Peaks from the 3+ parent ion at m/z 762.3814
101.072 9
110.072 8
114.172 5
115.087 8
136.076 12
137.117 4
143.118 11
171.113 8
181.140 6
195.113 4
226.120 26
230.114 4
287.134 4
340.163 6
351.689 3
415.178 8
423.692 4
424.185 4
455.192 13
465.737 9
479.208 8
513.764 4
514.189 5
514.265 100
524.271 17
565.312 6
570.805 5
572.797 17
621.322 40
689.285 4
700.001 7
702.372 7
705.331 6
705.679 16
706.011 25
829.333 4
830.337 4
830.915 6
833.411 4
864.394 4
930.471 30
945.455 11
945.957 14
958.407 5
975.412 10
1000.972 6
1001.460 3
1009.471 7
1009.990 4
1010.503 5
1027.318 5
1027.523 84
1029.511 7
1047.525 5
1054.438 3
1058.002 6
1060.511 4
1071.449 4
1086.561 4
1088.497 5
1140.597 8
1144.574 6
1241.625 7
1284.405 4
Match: VAPQNDSFGTQLPPMHQQQR[+6.0201]
Confidence: secure, 99%
Modified residues: a heavy SILAC label on R20; Molecular formula: C91[13C]6H151N31O31S; Error: +4.8 ppm; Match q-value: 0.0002; Protein match: Isoform 2 of Far upstream element-binding protein 1 (FUBP1, Q96AE4-2); Order not fixed by the main ion series: V1-A2, N5-D6, S7-Q11
Matched peaks: imm. Q 101.072, imm. H 110.072, a2 143.118, b2 171.113, y1 181.140, int PP 195.113, int PQ 226.120, int TQ 230.114, int GTQ 287.134, int PQN 340.163, y5^2+ 351.689, y7^2+ 465.737, y8^2+ 514.265, y4 565.312, y9^2+ 570.805, int PQNDSF 689.285, y5 702.372, y18^3+ 705.679, y18^3+ iso1 706.011, y14^2+ 830.915, y6 833.411, y7 930.471, y16^2+ 945.455, y16^2+ iso1 945.957, y17-NH3^2+ 1000.972, y17^2+ 1009.471, y8-NH3 1010.503, y8 1027.523, y18^2+ 1058.002, y9 1140.597

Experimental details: Sample organism: Homo sapiens. Peptides were produced with trypsin as the protease. Precursors were fragmented using HCD; instrument: Q Exactive.